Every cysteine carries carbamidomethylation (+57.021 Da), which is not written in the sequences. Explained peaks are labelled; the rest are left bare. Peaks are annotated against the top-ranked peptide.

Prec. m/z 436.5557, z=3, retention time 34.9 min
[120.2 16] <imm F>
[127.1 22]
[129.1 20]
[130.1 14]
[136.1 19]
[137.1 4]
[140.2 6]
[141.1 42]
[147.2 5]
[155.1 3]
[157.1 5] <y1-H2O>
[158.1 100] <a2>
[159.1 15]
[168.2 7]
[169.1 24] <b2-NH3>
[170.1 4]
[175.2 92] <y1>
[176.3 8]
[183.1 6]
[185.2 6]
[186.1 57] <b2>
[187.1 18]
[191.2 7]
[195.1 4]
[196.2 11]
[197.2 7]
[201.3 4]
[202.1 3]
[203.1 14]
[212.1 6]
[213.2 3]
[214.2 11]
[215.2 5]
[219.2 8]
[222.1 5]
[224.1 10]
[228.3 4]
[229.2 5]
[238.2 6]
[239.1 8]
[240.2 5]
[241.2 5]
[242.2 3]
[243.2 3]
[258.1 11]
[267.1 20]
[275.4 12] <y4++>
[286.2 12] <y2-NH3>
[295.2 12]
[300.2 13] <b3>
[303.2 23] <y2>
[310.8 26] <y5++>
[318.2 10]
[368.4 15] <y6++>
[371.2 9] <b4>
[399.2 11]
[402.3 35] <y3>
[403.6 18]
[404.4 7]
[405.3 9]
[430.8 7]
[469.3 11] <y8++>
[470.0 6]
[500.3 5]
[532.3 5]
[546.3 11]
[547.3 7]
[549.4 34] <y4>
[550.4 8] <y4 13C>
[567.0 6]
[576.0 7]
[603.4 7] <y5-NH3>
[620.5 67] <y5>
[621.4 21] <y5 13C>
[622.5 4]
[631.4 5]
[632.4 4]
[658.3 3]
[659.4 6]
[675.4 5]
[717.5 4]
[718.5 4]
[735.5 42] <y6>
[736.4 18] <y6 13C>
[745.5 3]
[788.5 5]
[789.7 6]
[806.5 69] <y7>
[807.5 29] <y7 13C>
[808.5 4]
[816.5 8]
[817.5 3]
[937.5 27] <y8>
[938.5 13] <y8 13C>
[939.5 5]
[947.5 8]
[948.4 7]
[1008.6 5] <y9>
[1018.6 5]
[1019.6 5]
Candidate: NANAMADAFVKR
Reliability: high, 99%
Cleavages seen: 10 of 11; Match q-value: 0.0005; Source protein: Serine hydroxymethyltransferase (glyA, A0A444W036); Protein positions: 300-311; Stretches of unproven order: N1-A2

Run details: Sample species: Flavobacterium sp. 316. Experimental condition: strain: DSM2064 (UW101); treatment: phosphate replete; dose: 1.4 mM KH2PO4; medium: Minimal A medium with glucose. The sample was digested using trypsin. The peptides were measured on Orbitrap Fusion ETD. Fragment m/z values are accurate only to about 0.5.